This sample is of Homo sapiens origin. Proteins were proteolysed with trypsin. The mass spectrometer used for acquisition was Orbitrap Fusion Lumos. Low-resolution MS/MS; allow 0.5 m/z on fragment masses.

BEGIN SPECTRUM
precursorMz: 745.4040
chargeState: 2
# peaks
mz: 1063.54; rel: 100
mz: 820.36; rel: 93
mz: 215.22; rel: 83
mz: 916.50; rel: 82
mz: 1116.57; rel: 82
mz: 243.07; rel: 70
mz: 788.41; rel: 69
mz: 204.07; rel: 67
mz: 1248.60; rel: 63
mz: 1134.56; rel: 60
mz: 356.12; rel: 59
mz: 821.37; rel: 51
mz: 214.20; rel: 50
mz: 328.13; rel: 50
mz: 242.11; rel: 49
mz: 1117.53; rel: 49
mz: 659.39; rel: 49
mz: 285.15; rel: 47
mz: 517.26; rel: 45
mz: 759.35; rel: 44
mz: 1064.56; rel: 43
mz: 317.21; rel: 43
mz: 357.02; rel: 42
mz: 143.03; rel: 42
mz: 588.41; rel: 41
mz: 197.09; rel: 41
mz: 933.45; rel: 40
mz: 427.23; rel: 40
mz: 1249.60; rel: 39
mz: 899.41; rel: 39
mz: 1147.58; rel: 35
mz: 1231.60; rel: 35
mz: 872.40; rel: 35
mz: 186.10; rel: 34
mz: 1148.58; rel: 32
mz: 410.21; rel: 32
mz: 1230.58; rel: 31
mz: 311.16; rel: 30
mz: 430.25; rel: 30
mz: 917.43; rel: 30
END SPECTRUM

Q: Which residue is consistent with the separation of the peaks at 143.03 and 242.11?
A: The residue matching the gap of 99.08 is valine (V), residue mass 99.07.

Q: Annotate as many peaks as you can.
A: y(2)+ at 204.07 | y(3)+ at 317.21 | y(4)+ at 430.25 | y(5)+ at 517.26 | y(6)+ at 588.41 | y(7)+ at 659.39 | y(8)+ at 788.41 | y(9)+ at 916.50 | y(10)+ at 1063.54 | y(11)+ at 1134.56 | y(12)+ at 1248.60 | b(2)+ at 143.03 | b(3)+ at 242.11 | b(4)+ at 356.12 | b(5)+ at 427.23 | y(2)-H2O+ at 186.10 | b(5)-NH3+ at 410.21 | a(3)+ at 214.20 | a(4)+ at 328.13 | y(9)+ isotope at 917.43 | y(10)+ isotope at 1064.56 | y(12)+ isotope at 1249.60

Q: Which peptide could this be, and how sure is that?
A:
  AAVNAFQEAASLLGK (prob. 99%)